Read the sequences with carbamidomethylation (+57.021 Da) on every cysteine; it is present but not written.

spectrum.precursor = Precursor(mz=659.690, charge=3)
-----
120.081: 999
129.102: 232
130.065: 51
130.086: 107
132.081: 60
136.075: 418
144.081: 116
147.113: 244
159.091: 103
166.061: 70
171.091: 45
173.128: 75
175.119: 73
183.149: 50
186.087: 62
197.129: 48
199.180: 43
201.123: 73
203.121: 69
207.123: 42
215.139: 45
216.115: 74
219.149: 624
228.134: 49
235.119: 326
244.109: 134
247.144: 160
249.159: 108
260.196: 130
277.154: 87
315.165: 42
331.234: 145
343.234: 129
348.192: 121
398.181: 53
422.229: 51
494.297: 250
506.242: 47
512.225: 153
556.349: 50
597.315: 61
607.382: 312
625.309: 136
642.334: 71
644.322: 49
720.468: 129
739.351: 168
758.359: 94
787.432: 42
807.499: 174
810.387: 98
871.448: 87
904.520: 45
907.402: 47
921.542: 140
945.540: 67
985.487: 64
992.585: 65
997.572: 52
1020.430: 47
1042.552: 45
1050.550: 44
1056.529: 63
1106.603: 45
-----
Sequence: FVPHYNLNANSIIYALK
Est. probability: 99%
Modified residues: none; Molecular formula: C94H141N23O24; Theoretical neutral mass: 1976.0520 Da; Matched intensity: 77%; Bonds covered: 13 of 16; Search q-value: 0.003; Termini: one end was not made by the enzyme; Stretches of unproven order: F1-V2, P3-Y5
Interpreted peaks:
-----
120.081: 999 = immonium F
129.102: 232 = y1-H2O
130.065: 51 = none
130.086: 107 = y1-NH3
132.081: 60 = none
136.075: 418 = immonium Y
144.081: 116 = none
147.113: 244 = y1
159.091: 103 = none
166.061: 70 = none
171.091: 45 = none
173.128: 75 = int(SI-CO)
175.119: 73 = none
183.149: 50 = none
186.087: 62 = int(NA)
197.129: 48 = int(VP)
199.180: 43 = none
201.123: 73 = int(SI)
203.121: 69 = none
207.123: 42 = int(PH-CO)
215.139: 45 = none
216.115: 74 = none
219.149: 624 = a2
228.134: 49 = int(NL)
235.119: 326 = int(PH)
244.109: 134 = none
247.144: 160 = b2
249.159: 108 = int(IY-CO)
260.196: 130 = y2
277.154: 87 = int(IY)
315.165: 42 = int(NSI)
331.234: 145 = y3
343.234: 129 = none
348.192: 121 = int(IYA)
398.181: 53 = int(PHY)
422.229: 51 = none
494.297: 250 = y4
506.242: 47 = none
512.225: 153 = int(PHYN)
556.349: 50 = none
597.315: 61 = none
607.382: 312 = y5
625.309: 136 = int(PHYNL)
642.334: 71 = none
644.322: 49 = b5
720.468: 129 = y6
739.351: 168 = int(PHYNLN)
758.359: 94 = b6
787.432: 42 = none
807.499: 174 = y7
810.387: 98 = none
871.448: 87 = b7
904.520: 45 = y8-NH3
907.402: 47 = none
921.542: 140 = y8
945.540: 67 = none
985.487: 64 = b8
992.585: 65 = y9
997.572: 52 = none
1020.430: 47 = none
1042.552: 45 = none
1050.550: 44 = none
1056.529: 63 = b9
1106.603: 45 = none
-----

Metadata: The protease used was trypsin. MS2 spectra: HCD, acquired on Q Exactive HF.